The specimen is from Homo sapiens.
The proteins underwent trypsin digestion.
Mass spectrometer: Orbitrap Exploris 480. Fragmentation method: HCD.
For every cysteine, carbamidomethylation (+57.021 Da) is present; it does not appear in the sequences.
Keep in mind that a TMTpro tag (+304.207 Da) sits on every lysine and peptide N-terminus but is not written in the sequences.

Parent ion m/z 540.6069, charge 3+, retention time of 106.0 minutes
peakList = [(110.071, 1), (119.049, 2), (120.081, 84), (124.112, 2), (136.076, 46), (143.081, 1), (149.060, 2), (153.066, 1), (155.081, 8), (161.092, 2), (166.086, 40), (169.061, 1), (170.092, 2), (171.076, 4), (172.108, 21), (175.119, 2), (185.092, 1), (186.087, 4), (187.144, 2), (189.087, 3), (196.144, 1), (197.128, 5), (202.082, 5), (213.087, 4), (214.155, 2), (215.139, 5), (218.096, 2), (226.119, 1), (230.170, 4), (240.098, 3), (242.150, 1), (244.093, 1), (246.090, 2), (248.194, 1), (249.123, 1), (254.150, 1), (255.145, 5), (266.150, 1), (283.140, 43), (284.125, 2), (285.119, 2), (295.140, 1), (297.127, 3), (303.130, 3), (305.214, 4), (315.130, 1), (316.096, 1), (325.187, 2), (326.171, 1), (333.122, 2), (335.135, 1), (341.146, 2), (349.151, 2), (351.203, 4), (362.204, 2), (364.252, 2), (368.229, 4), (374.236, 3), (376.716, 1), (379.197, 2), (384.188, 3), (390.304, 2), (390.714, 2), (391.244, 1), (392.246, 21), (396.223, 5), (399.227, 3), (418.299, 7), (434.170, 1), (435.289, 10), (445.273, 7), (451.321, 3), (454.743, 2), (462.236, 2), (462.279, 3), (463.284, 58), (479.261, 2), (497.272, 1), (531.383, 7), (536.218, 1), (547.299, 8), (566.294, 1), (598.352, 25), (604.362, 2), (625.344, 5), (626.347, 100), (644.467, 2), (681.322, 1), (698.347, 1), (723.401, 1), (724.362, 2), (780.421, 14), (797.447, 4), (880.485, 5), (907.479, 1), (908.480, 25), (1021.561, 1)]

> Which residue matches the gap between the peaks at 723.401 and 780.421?
A residue mass of 57.021, that of glycine (G), matches the observed gap of 57.020.

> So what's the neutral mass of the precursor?
Computed: 1618.799 Da. Method: (m/z − 1.00728) × 3.

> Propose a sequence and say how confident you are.
SAYPGQITSNMF (confidence 99%)

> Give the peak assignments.
166.086,y1
297.127,y2
392.246,b1
463.284,b2
626.347,b3
723.401,b4
780.421,b5
908.480,b6
1021.561,b7
445.273,b2-18
364.252,a1
435.289,a2
598.352,a3
880.485,a6
155.081,internal-PG
161.092,internal-TS-28
171.076,internal-TS-18
186.087,internal-GQ
187.144,internal-IT-28
189.087,internal-TS
197.128,internal-IT-18
202.082,internal-SN
214.155,internal-QI-28
215.139,internal-IT
218.096,internal-NM-28
242.150,internal-QI
246.090,internal-NM
283.140,internal-PGQ
285.119,internal-TSN-18
303.130,internal-TSN
333.122,internal-SNM
396.223,internal-PGQI
434.170,internal-TSNM
497.272,internal-PGQIT
120.081,immonium F
136.076,immonium Y
305.214,cleaved tag